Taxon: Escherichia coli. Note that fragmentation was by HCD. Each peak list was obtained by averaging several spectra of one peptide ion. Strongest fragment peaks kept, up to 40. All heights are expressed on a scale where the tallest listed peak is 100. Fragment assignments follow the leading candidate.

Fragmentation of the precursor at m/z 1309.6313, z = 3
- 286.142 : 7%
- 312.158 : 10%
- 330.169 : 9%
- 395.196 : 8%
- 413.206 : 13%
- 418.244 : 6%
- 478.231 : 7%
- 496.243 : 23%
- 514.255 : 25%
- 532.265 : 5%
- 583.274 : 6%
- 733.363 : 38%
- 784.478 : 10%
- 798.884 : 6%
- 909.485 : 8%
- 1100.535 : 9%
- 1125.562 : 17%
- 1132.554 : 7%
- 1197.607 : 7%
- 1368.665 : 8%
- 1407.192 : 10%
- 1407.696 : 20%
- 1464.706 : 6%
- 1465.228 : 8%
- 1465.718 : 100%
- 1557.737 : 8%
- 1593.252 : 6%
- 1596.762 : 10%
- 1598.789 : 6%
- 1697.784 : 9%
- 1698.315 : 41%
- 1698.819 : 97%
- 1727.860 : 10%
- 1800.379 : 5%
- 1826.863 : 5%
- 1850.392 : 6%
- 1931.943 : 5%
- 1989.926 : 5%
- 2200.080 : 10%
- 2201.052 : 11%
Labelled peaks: 418.244 is y3, 909.485 is y8, 1125.562 is y10, 1368.665 is y12, 1465.718 is y13, 733.363 is y13^2, 1596.762 is y14, 798.884 is y14^2, 1826.863 is y16, 1989.926 is y17, 1100.535 is y19^2, 1407.192 is y24^2, 1464.706 is y25^2, 1557.737 is y27^2, 1593.252 is y28^2, 1698.315 is y30^2, 330.169 is b3, 532.265 is b5, 1727.860 is b16, 312.158 is b3-H2O, 413.206 is b4-H2O, 514.255 is b5-H2O, 583.274 is internal PLAADD, 1407.696 is y24^2 iso1, 1465.228 is y25^2 iso1, 1698.819 is y30^2 iso1
Proposed peptide: EVTTTPLAADDWKGLEPIYETMPGWSESTFGVKDR
Estimated confidence: 99%
Modified residues: none; Explained intensity: 80%; Order taken from the database: E1-T3, P6-L7, A9-D10, W12-E16, P17-I18, E20-T21, G24-W25, S26-E27, S28-V32, K33-R35